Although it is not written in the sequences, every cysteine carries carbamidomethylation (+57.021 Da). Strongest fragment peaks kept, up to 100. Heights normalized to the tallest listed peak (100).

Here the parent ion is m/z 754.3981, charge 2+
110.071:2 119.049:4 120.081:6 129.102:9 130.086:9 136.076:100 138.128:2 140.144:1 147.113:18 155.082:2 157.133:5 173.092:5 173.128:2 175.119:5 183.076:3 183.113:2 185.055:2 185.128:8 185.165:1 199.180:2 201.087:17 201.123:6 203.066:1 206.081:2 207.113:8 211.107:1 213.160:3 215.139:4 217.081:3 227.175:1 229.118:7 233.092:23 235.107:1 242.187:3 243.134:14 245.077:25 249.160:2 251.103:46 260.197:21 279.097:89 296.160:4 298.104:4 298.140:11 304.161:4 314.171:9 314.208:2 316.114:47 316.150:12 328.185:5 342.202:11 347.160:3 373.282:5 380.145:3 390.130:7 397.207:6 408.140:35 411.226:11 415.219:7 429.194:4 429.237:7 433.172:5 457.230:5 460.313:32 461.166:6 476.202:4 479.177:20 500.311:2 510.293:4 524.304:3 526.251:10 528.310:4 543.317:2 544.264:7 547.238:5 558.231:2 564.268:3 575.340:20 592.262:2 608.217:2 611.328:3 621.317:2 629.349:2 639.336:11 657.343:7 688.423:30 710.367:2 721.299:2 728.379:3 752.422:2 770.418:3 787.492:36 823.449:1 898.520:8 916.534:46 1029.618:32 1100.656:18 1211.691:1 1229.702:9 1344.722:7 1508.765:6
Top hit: YDEALEVLDSIIK (secure)
Modified residues: none
Chemical formula: C68H110N14O24
Theoretical neutral mass: 1506.7817 Da
Precursor neutral mass: 1506.782 Da
Order not shown by the fragments: none
What each peak is:
136.08: Y immonium
279.10: b2
316.11: internal DEA
251.10: a2
916.53: y8
787.49: y7
408.14: b3
1029.62: y9
460.31: y4
688.42: y6
245.08: internal DE
260.20: y2
479.18: b4
575.34: y5
147.11: y1
1100.66: y10
201.09: internal EA
243.13: internal LE
316.15: internal LDS
298.14: internal LDS-18
342.20: internal LEV
314.17: internal EAL
129.10: y1-18
130.09: y1-17
1229.70: y11
898.52: y8-18
185.13: internal AL
229.12: internal EV
415.22: internal VLDS
429.24: internal LDSI
1344.72: y12
390.13: b3-18
201.12: internal SI
461.17: b4-18
373.28: y3
157.13: internal AL-28
328.19: internal VLD
457.23: internal EVLD
173.09: internal EA-28
296.16: internal EAL-18
429.19: internal DEAL
215.14: internal LE-28
298.10: internal DEA-18
380.15: a3
183.08: internal EA-18
564.27: a5
213.16: internal VL
217.08: internal DE-28
242.19: y2-18
592.26: b5
173.13: internal SI-28
183.11: internal SI-18
185.06: internal DS-18
314.21: internal SII
199.18: internal II-28
721.30: b6
211.11: internal EV-18
1211.69: y11-18
227.18: internal II
185.17: internal VL-28
203.07: internal DS

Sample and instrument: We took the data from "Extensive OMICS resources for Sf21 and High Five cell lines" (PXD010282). The study's record names Spodoptera frugiperda and Trichoplusia ni. Recorded for this sample: strain: Sf21; material: cells; extract: tryptic peptides, high pH reversed-phase prefractionated; method: MaxQuant Andromeda peak list, HCD FTMS. The enzyme used for digestion was trypsin. Note that fragments of known charge are reported as if singly charged.